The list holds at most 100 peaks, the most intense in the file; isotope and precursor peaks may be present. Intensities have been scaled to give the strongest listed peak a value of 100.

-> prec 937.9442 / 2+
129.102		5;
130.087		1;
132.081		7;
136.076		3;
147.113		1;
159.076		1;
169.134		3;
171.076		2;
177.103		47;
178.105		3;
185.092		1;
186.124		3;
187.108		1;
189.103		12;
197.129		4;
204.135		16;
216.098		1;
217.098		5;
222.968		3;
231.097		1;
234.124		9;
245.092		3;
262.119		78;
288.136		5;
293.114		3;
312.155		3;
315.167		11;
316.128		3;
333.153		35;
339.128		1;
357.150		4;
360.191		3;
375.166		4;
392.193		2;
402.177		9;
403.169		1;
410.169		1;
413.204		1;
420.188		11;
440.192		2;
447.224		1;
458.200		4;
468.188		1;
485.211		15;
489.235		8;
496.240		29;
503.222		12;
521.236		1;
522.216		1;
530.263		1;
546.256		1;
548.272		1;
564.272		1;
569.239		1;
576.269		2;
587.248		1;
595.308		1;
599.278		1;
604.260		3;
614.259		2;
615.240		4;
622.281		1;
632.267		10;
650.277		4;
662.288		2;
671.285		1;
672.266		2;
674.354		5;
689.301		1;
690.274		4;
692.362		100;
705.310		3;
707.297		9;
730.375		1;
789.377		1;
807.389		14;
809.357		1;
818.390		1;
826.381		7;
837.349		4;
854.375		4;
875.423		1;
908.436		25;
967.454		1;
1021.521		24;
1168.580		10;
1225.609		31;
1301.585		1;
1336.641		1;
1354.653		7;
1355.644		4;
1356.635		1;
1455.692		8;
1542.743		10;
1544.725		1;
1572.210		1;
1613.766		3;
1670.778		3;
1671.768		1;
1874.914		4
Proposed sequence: [+57.0215]-FGASTEGFITDPVYEGK (fair, 70%)
Identified fragments:
147.11: y1
204.14: y2
496.24: y4
595.31: y5
692.36: y6
807.39: y7
908.44: y8
1021.52: y9
1168.58: y10
1225.61: y11
1354.65: y12
1455.69: y13
1542.74: y14
1613.77: y15
1670.78: y16
262.12: b2
333.15: b3
420.19: b4
521.24: b5
650.28: b6
707.30: b7
854.38: b8
967.45: b9
129.10: y1-H2O
130.09: y1-NH3
186.12: y2-H2O
187.11: y2-NH3
315.17: y3-H2O
674.35: y6-H2O
789.38: y7-H2O
1336.64: y12-H2O
402.18: b4-H2O
503.22: b5-H2O
632.27: b6-H2O
177.10: a1
234.12: a2
392.19: a4
622.28: a6
159.08: int AS
169.13: int PV-CO
197.13: int PV
216.10: int GAS
231.10: int TE
293.11: int YE
312.16: int DPV
360.19: int PVY
413.20: int TDPV
447.22: int EGFI
489.24: int PVYE
546.26: int PVYEG
136.08: imm Y
178.11: a1 iso1
1671.77: y16 iso1

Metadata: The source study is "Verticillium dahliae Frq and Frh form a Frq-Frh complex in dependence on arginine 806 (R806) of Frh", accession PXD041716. Derived from Verticillium dahliae JR2. The study tests whether the clock proteins Frq and Frh of the plant pathogenic fungus Verticillium dahliae form a complex, and whether this depends on arginine 806 of Frh. GFP pull-downs from strains expressing Frh-GFP or Frh(R806H)-GFP were compared with a wild-type control carrying free GFP, in three biological replicates. The sample: strain: JR2; material: mycelium; medium: simulated xylem medium; time: 2 days; extract: GFP pull-down eluate. Peptides were produced with trypsin as the protease. The instrument in this experiment was Q Exactive HF. Note that fragments of known charge are reported as if singly charged.